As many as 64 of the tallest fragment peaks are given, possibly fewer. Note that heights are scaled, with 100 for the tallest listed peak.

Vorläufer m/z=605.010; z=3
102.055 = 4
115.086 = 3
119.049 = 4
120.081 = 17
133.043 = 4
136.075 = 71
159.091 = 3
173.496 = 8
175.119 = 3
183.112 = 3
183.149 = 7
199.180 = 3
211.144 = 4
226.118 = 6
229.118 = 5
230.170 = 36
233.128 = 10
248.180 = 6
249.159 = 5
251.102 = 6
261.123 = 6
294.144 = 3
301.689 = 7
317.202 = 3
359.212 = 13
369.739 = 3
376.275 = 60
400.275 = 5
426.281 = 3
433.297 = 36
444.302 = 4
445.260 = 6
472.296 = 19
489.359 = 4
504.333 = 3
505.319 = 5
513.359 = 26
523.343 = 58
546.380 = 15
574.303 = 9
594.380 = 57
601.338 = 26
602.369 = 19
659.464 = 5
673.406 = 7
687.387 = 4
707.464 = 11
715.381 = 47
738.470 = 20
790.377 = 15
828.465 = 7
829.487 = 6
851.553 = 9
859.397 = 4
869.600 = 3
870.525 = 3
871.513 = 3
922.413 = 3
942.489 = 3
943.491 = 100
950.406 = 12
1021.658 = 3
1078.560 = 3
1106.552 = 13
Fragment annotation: 376.275 is y(1) +K[TMT6plex], 523.343 is y(2) +F, 594.380 is y(3) +A, 707.464 is y(4) +L, 870.525 is y(5) +Y, 359.212 is b(1) +[TMT6plex]-E, 472.296 is b(2) +L, 601.338 is b(3) +E, 715.381 is b(4) +N, 828.465 is b(5) +L, 943.491 is b(6) +D, 1106.552 is b(7) +Y, 444.302 is a(2), 687.387 is a(4), 1078.560 is a(7), 229.118 is internal-LD, 102.055 is immonium E, 120.081 is immonium F, 136.075 is immonium Y, 230.170 is whole tag
Assignment: [TMT6plex]-ELENLDYLAFK[TMT6plex]
Match probability: 99%
Mods: a TMT 6/10/11-plex tag on the N-terminus and a TMT 6/10/11-plex tag on K11
Formula: C79[13C]8H135N15[15N]2O24
Calculated monoisotopic mass: 1812.0075 Da
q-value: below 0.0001
Precursor neutral mass: 1812.008 Da

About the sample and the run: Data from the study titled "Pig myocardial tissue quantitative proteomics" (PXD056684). The sample originates from Sus scrofa domesticus. Sample details: strain: Large White; material: myocardial tissue. Enzyme: trypsin. These are HCD spectra acquired on Orbitrap Fusion.